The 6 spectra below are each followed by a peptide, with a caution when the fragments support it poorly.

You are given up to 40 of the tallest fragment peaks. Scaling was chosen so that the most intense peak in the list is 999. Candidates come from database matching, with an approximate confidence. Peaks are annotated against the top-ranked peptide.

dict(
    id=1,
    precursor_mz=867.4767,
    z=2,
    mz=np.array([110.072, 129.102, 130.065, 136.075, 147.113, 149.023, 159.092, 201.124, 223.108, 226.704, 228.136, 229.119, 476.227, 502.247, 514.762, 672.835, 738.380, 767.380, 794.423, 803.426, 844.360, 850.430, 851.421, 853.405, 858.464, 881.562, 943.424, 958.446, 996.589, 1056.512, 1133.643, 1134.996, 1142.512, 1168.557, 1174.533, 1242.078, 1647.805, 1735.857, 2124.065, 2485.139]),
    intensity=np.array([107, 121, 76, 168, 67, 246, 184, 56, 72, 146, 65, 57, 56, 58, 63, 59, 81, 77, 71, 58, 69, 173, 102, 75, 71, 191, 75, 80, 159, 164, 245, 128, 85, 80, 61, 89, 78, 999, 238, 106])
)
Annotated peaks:
1133.643: y10
881.562: y8
159.092: immonium W
996.589: y9
129.102: y1-H2O
110.072: immonium H
738.380: b6
853.405: b7
794.423: b14^2
858.464: prec-H2O^2
147.113: y1
672.835: b12-NH3^2
502.247: b4
Peptide call: IMWAVHN[+0.9840]GTRPPLIK (85%)
Calculated mass: 1732.9447 Da | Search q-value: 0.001

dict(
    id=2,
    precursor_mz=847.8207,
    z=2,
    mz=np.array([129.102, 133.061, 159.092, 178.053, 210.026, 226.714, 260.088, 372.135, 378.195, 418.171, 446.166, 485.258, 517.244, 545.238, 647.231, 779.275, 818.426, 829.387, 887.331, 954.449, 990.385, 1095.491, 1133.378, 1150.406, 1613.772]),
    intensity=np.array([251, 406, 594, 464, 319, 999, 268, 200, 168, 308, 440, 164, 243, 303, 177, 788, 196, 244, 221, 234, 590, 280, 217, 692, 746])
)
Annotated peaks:
779.275: y7
1150.406: y10
159.092: immonium W
990.385: y9
446.166: b4
133.061: y1
418.171: a4
545.238: b5
260.088: b3
517.244: a5
1133.378: y10-NH3
372.135: int C[+57.0215]PN
647.231: int PSC[+57.0215]GNM
Peptide call: SGDWVC[+57.0215]PNPSC[+57.0215]GNMN (90%)
Calculated mass: 1693.6283 Da | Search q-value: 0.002 | Termini: one end was not made by the enzyme

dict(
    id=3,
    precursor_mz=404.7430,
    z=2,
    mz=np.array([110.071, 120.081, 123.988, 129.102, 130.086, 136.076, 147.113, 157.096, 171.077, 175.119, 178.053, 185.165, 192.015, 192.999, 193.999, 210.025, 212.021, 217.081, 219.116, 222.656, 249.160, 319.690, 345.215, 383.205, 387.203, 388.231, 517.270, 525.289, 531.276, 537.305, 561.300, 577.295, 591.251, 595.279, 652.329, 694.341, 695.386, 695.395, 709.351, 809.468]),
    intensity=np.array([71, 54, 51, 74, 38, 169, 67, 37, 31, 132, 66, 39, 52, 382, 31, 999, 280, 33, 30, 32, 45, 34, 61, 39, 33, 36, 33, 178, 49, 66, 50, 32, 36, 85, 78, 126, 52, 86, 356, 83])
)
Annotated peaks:
525.289: y4
175.119: y1
695.395: y6
110.071: immonium H
388.231: y3
319.690: y5^2
Peptide call: LGLHNVR (85%)
Calculated mass: 807.4715 Da | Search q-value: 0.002 | Termini: one end was not made by the enzyme

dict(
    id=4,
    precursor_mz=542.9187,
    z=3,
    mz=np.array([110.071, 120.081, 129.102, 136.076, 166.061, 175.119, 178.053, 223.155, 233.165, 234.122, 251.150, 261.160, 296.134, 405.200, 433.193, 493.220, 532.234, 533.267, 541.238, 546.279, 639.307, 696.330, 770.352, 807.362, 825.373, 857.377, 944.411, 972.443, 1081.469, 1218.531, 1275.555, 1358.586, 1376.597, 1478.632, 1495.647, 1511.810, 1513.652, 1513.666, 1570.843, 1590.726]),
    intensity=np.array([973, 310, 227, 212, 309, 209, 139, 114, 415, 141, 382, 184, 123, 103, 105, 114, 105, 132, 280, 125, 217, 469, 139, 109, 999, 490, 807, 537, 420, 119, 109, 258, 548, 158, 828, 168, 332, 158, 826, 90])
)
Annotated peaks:
110.071: immonium H
1495.647: y12-H2O
944.411: y7
1376.597: y11
857.377: y6
1081.469: y8
251.150: b2
1513.652: y12
120.081: immonium F
541.238: y8^2
1358.586: y11-H2O
639.307: y4
175.119: y1
770.352: y5
546.279: b5
296.134: int HTG
1218.531: y9
223.155: a2
1275.555: y10
532.234: y8-H2O^2
433.193: int HTGH
Peptide call: IHTGHHSSMFWMR (99%)
Calculated mass: 1625.7344 Da | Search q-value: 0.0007 | Termini: one end was not made by the enzyme

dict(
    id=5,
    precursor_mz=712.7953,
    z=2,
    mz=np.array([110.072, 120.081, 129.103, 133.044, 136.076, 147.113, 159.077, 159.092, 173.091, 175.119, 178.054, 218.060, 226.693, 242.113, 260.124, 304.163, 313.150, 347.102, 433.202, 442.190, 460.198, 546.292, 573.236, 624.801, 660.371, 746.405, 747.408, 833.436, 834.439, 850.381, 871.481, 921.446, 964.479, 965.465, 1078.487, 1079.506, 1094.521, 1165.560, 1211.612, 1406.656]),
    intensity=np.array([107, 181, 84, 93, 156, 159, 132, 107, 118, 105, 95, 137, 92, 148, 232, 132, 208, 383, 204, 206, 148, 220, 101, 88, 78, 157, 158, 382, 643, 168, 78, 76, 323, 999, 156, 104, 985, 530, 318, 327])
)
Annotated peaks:
347.102: b3
850.381: y6
147.113: y1
1078.487: y8
218.060: b2
159.092: immonium W
133.044: a1
129.103: y1-H2O
Peptide call: C[+57.0215]GEIDC[+57.0215]EDWIK (75%)

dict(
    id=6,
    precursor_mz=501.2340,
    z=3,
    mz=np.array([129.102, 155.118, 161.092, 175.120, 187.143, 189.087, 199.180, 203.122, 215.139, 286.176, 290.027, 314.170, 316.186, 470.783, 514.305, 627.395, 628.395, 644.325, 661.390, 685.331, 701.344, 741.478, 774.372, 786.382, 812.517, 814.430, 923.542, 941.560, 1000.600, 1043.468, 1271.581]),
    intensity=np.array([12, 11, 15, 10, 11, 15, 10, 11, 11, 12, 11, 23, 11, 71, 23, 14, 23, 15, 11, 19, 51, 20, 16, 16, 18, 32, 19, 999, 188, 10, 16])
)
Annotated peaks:
1271.581: y11
203.122: a2
175.120: y1
1043.468: y9
Peptide call: VMDLSEQC[+57.0215]GHGLR (65%)

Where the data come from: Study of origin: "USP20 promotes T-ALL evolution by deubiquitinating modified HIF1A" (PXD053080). The sample was obtained from Homo sapiens. Cleaved with trypsin. Run on Orbitrap Exploris 480. The peak lists were processed by MaxQuant, which moves fragments of known charge to their 1+ m/z.